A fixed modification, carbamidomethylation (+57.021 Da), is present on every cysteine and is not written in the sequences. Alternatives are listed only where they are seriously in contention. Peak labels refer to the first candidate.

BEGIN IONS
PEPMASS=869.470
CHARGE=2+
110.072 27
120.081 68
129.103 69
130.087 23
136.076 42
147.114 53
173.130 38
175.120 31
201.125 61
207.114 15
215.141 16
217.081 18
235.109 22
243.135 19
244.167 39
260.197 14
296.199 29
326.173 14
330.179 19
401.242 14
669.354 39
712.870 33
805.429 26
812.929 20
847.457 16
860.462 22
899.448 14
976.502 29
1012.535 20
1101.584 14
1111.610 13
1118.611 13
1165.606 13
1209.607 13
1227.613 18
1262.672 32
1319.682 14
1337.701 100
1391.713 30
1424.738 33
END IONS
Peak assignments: 147.114 [y1]; 260.197 [y2]; 899.448 [y8]; 1012.535 [y9]; 1111.610 [y10]; 1337.701 [y12]; 669.354 [y12^2]; 1424.738 [y13]; 712.870 [y13^2]; 812.929 [y15^2]; 201.125 [b2]; 401.242 [b4]; 976.502 [b9]; 1391.713 [b13]; 129.103 [y1-H2O]; 130.087 [y1-NH3]; 1319.682 [y12-H2O]; 296.199 [b3-H2O]; 173.130 [a2]; 860.462 [p-H2O^2]; 215.141 [int(LT)]; 326.173 [int(PEV)]
Rank 1: LSLSPEVLDLTSNSLK with a sodium ion in place of a proton (+21.982 Da) (unlocalised), probability 0.90

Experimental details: The sample analysed here came from Homo sapiens. Conditions of this sample: material: integrin adhesion complexes from keratinocytes; time: 72 h culture; extract: DTBP-crosslinked integrin adhesion complex isolation, in-gel trypsin digestion. Protein digestion was performed with trypsin. Spectra from Q Exactive HF.